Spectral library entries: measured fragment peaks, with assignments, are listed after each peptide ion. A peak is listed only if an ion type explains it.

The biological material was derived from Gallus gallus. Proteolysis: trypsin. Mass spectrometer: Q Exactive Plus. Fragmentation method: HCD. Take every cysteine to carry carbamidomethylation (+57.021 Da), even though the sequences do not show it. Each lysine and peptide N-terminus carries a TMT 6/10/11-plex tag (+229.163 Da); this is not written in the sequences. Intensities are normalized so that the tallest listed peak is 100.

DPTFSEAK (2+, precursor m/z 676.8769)
345.197 ... 100 "b1"
1008.554 ... 73 "y7"
230.170 ... 51 "cleaved tag"
447.312 ... 26 "y2"
376.275 ... 19 "y1"
663.386 ... 19 "y4"
906.437 ... 14 "b6"
810.459 ... 13 "y5"
543.296 ... 10 "b3"
667.869 ... 9 "precursor-H2O^2"
977.471 ... 7 "b7"
662.369 ... 7 "a4"
690.364 ... 6 "b4"
576.356 ... 6 "y3"
777.398 ... 6 "b5"
911.498 ... 5 "y6"
990.543 ... 4 "y7-H2O"
199.107 ... 3 "PT internal"
171.113 ... 3 "PT-CO internal"
Confidence in the match: confident, 99%

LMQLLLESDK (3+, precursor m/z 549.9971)
715.436 ... 100 "b4"
602.352 ... 97 "b3"
376.275 ... 63 "y1"
578.334 ... 56 "y3"
707.375 ... 42 "y4"
828.519 ... 39 "b5"
230.170 ... 37 "cleaved tag"
491.307 ... 26 "y2"
474.292 ... 23 "b2"
820.460 ... 21 "y5"
687.445 ... 16 "a4"
689.364 ... 15 "y4-H2O"
243.134 ... 10 "LE internal"
574.356 ... 10 "a3"
215.139 ... 10 "LE-CO internal"
343.254 ... 9 "b1"
101.071 ... 6 "Q immonium"
315.258 ... 6 "a1"
102.055 ... 5 "E immonium"
941.609 ... 4 "b6"
246.156 ... 3 "y2^2"
Confidence in the match: confident, 99%